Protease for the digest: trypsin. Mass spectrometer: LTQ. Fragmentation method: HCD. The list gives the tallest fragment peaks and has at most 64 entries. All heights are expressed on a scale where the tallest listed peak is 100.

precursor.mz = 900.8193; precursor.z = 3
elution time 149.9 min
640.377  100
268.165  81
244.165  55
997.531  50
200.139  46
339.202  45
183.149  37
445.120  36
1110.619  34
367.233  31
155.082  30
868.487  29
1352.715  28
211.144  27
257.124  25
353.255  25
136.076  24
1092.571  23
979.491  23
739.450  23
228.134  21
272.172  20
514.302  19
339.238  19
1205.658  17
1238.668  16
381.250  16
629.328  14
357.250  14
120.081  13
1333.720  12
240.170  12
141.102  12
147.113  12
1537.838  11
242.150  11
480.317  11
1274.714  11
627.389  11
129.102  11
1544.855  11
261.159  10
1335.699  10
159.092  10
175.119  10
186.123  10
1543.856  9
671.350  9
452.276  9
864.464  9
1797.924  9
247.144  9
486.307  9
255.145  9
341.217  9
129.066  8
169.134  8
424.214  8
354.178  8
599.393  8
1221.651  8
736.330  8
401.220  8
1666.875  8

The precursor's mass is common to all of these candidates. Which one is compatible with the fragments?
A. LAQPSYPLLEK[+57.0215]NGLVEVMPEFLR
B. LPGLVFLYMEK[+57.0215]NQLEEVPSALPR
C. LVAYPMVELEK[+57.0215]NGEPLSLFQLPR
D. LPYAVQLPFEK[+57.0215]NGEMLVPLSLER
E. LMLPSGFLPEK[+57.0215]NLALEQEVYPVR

B
b and y ions with a match: 1 for A, 17 for B, 2 for C, 2 for D and 2 for E.

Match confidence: 90%
Fragment ions: 640.377 y6, 268.165 b3, 997.531 y9, 183.149 a2, 1110.619 y10, 367.233 int PGLV, 155.082 int PG, 868.487 y8, 1352.715 y12, 211.144 b2, 353.255 a4, 136.076 Y immonium, 739.450 y7, 272.172 y2, 514.302 int PGLVF, 1238.668 y11, 381.250 b4, 120.081 F immonium, 240.170 a3, 1537.838 y13, 242.150 int QL, 480.317 b5, 627.389 b6, 261.159 int FL, 1335.699 y12-NH3, 175.119 y1, 1797.924 y15, 247.144 int VF, 255.145 y2-NH3, 599.393 a6, 1221.651 y11-NH3, 1666.875 y14